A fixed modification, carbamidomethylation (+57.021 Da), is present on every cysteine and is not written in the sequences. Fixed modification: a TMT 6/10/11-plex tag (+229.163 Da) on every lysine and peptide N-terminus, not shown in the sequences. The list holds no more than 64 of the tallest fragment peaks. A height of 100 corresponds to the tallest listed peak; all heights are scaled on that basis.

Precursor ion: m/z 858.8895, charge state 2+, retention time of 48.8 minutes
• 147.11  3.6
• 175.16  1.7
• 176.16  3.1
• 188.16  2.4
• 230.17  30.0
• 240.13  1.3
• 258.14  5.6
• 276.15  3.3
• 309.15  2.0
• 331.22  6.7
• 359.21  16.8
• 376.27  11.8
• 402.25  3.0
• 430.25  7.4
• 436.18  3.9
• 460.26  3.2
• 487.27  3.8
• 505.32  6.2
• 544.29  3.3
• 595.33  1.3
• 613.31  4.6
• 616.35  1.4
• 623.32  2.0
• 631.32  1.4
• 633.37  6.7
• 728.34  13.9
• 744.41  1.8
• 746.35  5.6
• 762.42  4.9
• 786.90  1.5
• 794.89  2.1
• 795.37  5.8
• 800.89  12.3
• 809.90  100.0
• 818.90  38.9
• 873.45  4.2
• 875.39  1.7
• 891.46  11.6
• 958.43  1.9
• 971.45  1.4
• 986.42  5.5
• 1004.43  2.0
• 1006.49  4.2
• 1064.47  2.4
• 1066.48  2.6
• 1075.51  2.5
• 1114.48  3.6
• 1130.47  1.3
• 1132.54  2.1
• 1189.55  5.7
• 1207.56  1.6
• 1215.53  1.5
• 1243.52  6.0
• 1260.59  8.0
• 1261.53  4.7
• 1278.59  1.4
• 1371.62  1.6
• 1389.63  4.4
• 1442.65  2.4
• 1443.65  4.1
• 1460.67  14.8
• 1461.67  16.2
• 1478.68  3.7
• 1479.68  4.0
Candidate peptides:
1. EAGGS(ph)DEEQEK (confidence 99%)
Chemical formula: C61[13C]8H112N15[15N]2O31P
Explained intensity: 61%
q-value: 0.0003
Source protein: RNA polymerase II-associated factor 1 homolog (PAF1, Q8N7H5)
Residues: 390-400
Species: Homo sapiens
Precursor neutral mass: 1715.764 Da
Annotated peaks: 230.17 = whole tag, 331.22 = a1, 359.21 = b1, 376.27 = y1, 402.25 = a2, 430.25 = b2, 487.27 = b3, 505.32 = y2, 544.29 = b4, 613.31 = b5-H3PO4, 616.35 = y3-NH3, 633.37 = y3, 728.34 = b6-H3PO4, 744.41 = y4-H2O, 762.42 = y4, 809.90 = p-H3PO4^2, 873.45 = y5-H2O, 891.46 = y5, 986.42 = b8-H3PO4, 1006.49 = y6, 1075.51 = y7-H3PO4, 1114.48 = b9-H3PO4, 1132.54 = y8-H3PO4, 1189.55 = y9-H3PO4, 1243.52 = b10-H3PO4, 1260.59 = y10-H3PO4

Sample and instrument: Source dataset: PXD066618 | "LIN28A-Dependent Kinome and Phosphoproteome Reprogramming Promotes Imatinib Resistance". The sample analysed here came from Homo sapiens. Conditions of this sample: material: cells; medium: IMDM with GlutaMAX and 10% fetal bovine serum; extract: pSer/pThr phosphopeptides (Ti4+-IMAC). Digestion enzyme: trypsin. Data were collected with HCD fragmentation on Q Exactive Plus.